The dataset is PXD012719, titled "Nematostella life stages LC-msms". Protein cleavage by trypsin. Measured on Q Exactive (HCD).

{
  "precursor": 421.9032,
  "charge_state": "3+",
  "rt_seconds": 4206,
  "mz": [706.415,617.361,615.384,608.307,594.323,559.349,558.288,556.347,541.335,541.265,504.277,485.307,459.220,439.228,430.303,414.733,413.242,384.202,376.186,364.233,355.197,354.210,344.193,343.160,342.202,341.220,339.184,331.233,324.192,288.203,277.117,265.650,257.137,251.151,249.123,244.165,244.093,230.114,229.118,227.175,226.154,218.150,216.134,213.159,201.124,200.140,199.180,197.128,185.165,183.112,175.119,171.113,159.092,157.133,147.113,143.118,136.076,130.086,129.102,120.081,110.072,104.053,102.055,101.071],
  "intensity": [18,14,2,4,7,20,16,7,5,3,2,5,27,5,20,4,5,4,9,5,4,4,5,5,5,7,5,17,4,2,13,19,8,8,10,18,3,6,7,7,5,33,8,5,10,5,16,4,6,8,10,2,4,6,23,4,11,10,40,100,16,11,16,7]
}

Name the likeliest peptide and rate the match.
#1 SKQDVFEVLAK (0.99)

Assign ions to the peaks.
101.071,imm. Q
102.055,imm. E
120.081,imm. F
129.102,y1-H2O
130.086,y1-NH3
147.113,y1
185.165,int. VL-CO
200.140,y2-H2O
201.124,y2-NH3
213.159,int. VL
216.134,b2
218.150,y2
229.118,int. EV
230.114,b4^2+
244.093,int. QD
249.123,int. FE-CO
277.117,int. FE
324.192,int. EVL-H2O
331.233,y3
342.202,int. EVL
343.160,int. QDV
344.193,b3
376.186,int. VFE
413.242,int. EVLA
430.303,y4
459.220,b4
541.265,b5-NH3
541.335,y5-H2O
558.288,b5
559.349,y5
706.415,y6

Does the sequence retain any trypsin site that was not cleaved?
The chain stayed uncut after K2, which makes 1.

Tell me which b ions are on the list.
b2, b3, b4 and b5.